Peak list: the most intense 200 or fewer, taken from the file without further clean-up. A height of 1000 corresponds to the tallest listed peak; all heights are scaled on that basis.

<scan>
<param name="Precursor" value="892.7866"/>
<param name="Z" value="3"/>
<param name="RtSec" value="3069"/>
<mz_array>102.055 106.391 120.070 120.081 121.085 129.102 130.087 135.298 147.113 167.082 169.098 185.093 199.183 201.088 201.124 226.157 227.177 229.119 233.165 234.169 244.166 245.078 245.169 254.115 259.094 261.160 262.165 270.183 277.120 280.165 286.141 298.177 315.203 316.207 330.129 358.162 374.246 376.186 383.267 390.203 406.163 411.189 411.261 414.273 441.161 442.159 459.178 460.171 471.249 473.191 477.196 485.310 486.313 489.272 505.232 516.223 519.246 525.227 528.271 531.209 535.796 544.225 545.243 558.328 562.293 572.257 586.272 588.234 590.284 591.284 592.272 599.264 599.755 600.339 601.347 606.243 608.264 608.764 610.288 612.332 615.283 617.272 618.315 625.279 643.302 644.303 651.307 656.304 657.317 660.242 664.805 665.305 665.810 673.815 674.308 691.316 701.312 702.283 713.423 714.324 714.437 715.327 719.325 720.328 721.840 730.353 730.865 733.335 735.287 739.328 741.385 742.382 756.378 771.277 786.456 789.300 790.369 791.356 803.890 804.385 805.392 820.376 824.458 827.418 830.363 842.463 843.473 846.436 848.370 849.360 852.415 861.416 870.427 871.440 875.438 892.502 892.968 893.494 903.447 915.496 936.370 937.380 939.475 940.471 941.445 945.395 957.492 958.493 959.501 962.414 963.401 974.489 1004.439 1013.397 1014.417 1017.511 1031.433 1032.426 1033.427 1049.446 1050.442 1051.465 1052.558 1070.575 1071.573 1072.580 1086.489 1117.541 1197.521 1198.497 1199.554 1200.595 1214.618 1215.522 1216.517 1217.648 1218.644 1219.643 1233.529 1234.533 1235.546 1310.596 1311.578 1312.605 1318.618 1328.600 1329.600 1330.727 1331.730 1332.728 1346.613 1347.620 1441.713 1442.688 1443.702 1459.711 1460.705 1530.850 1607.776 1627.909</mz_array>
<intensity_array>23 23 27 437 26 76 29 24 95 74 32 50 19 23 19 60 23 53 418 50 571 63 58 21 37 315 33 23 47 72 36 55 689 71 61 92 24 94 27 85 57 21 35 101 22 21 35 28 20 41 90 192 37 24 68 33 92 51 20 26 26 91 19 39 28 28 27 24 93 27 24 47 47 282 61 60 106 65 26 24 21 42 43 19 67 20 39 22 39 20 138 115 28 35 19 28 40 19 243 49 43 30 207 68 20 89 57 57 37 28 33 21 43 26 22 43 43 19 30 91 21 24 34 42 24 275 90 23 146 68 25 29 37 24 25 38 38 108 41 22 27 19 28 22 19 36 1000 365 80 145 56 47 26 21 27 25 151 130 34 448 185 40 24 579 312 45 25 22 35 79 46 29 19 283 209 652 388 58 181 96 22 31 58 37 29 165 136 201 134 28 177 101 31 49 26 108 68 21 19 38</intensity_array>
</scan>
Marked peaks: 147.113: y1+, 244.166: y2+, 315.203: y3+, 414.273: y4+, 485.310: y5+, 600.339: y6+, 713.423: y7+, 842.463: y8+, 957.492: y9+, 1070.575: y10+, 535.796: y10++, 1217.648: y11+, 1330.727: y12+, 1530.850: y14+, 1627.909: y15+, 261.160: b2+, 390.203: b3+, 519.246: b4+, 590.284: b5+, 719.325: b6+, 848.370: b7+, 962.414: b8+, 1049.446: b9+, 1233.529: b11+, 1346.613: b12+, 1459.711: b13+, 129.102: y1-H2O+, 130.087: y1-NH3+, 226.157: y2-H2O+, 298.177: y3-NH3+, 824.458: y8-H2O+, 939.475: y9-H2O+, 1052.558: y10-H2O+, 701.312: b6-H2O+, 830.363: b7-H2O+, 945.395: b8-NH3+, 1031.433: b9-H2O+, 1215.522: b11-H2O+, 1328.600: b12-H2O+, 233.165: a2+, 820.376: a7+, 1318.618: a12+, 167.082: internal SP-H2O, 169.098: internal AP, 185.093: internal SP, 199.183: internal II-CO, 201.088: internal EA, 201.124: internal SI, 227.177: internal II, 229.119: internal ID, 245.078: internal DE, 259.094: internal EE, 277.120: internal FE, 286.141: internal DAV, 330.129: internal EEA, 358.162: internal IDE, 374.246: internal IIF, 376.186: internal FID, 406.163: internal FEE, 411.261: internal PSII, 460.171: internal EENS, 471.249: internal IDEI, 473.191: internal DEID, 477.196: internal FEEA, 489.272: internal IFID, 505.232: internal FIDE, 558.328: internal PSIIF, 102.055: Imm-E, 120.081: Imm-F, 121.085: Imm-F M+1, 234.169: a2+ M+1, 245.169: y2+ M+1, 262.165: b2+ M+1, 316.207: y3+ M+1, 486.313: y5+ M+1, 591.284: b5+ M+1, 601.347: y6+ M+1, 720.328: b6+ M+1, 843.473: y8+ M+1, 940.471: y9-H2O+ M+1, 958.493: y9+ M+1, 959.501: y9+ M+2, 1050.442: b9+ M+1, 1071.573: y10+ M+1, 1072.580: y10+ M+2, 1216.517: b11-H2O+ M+1, 1218.644: y11+ M+1, 1219.643: y11+ M+2, 1234.533: b11+ M+1, 1235.546: b11+ M+2, 1329.600: b12-H2O+ M+1, 1331.730: y12+ M+1, 1332.728: y12+ M+2, 1347.620: b12+ M+1, 1460.705: b13+ M+1
Candidate: IFEEAEENSPSIIFIDEIDAVAPK (firm, 99%)
PTMs: none
Matched intensity: 76%
Bond coverage: 22 of 23
From protein: CDC48 cell division cycle protein family member (MMP0176, Q6M0U2)

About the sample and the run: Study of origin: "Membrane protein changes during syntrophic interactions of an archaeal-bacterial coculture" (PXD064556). The study's record names Nitratidesulfovibrio vulgaris str. Hildenborough and Methanococcus maripaludis S2. Recorded for this sample: treatment: monoculture; material: whole cells; medium: CCMA medium, anaerobic, 37 °C; time: stationary phase. Proteolysis was carried out with trypsin. MS2 spectra: HCD, acquired on Orbitrap Exploris 480.